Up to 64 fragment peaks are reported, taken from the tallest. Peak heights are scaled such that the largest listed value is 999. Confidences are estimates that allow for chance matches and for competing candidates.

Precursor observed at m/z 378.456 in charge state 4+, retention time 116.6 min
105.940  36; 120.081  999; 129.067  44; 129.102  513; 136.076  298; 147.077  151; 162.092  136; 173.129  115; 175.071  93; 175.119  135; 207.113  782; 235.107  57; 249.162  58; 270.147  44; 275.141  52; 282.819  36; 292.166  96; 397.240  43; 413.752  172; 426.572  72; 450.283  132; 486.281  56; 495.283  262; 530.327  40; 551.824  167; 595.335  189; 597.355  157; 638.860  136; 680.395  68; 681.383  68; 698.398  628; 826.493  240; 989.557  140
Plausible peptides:
  SFSSLYKTFFKR	99%
Modifications: none | Explained intensity: 81% | Bond coverage: 9 of 11 | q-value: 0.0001 | Organism: Saccharomyces cerevisiae | Order not shown by the fragments: S1-F2, F10-K11
Peaks accounted for:
F immonium 120.081
Y immonium 136.076
int. SS-CO 147.077
int. SS 175.071
y1+ 175.119
a2+ 207.113
b2+ 235.107
int. YK 292.166
y6++ 413.752
y3+ 450.283
y7-H2O++ 486.281
y7++ 495.283
y8++ 551.824
y9++ 595.335
y4+ 597.355
y10++ 638.860
y5-H2O+ 680.395
y5-NH3+ 681.383
y5+ 698.398
y6+ 826.493
y7+ 989.557

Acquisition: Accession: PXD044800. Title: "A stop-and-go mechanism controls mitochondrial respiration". Material from Saccharomyces cerevisiae was analysed. Recorded for this sample: material: mitochondria. enzyme=trypsin. Spectrometer: Orbitrap Exploris 480.